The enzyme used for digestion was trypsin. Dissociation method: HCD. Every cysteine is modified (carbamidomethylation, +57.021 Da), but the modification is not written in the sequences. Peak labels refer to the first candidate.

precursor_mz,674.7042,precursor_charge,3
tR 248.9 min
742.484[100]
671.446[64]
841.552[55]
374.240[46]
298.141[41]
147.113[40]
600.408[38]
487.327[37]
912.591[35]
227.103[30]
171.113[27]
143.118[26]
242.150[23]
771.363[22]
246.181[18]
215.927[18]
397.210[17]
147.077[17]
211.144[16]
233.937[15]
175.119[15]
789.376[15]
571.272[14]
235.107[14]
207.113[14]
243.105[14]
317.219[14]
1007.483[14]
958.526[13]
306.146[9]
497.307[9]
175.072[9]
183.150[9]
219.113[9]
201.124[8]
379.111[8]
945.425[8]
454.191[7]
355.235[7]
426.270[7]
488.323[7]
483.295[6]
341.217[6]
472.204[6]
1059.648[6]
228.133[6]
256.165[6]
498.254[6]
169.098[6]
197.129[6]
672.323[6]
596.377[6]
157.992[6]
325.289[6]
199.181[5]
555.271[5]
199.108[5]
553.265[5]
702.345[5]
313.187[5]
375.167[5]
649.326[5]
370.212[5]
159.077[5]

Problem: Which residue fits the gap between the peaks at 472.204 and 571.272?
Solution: Subtraction gives 99.068, which matches the residue mass of valine (V) (99.068).

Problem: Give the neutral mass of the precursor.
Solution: 2021.091 Da, from (m/z − 1.00728) × 3.

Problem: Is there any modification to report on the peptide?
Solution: Nope.

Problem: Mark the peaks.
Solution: 147.113 is y1 +K | 246.181 is y2 +V | 317.219 is y3 +A | 374.240 is y4 +G | 487.327 is y5 +L | 600.408 is y6 +L | 671.446 is y7 +A | 742.484 is y8 +A | 841.552 is y9 +V | 912.591 is y10 +A | 1059.648 is y11 +F | 175.072 is b2 +SS | 472.204 is b5 +PEA | 571.272 is b6 +V | 672.323 is b7 +T | 454.191 is b5-H2O | 553.265 is b6-H2O | 945.425 is b10-H2O | 147.077 is a2 | 143.118 is int. AV-CO | 159.077 is int. TG | 171.113 is int. AV | 199.108 is int. PE-CO | 201.124 is int. VT | 207.113 is int. FS-CO | 219.113 is int. FA | 227.103 is int. PE | 228.133 is int. GAV | 235.107 is int. FS | 242.150 is int. AVA | 256.165 is int. AAL | 298.141 is int. PEA | 306.146 is int. TGF | 313.187 is int. AVAA | 341.217 is int. LGAV | 355.235 is int. VAAL | 397.210 is int. PEAV | 498.254 is int. PEAVT

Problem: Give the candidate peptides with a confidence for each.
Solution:
* SSPEAVTGFSFAVAALLGAVK	99%

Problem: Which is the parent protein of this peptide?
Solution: HEAT repeat-containing protein 5A (HEATR5A, Q86XA9), residues 494 to 514.

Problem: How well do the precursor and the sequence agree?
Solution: The deviation from the calculated m/z of 674.7017 is +3.7 ppm.

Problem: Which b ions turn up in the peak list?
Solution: b2, b5, b6 and b7.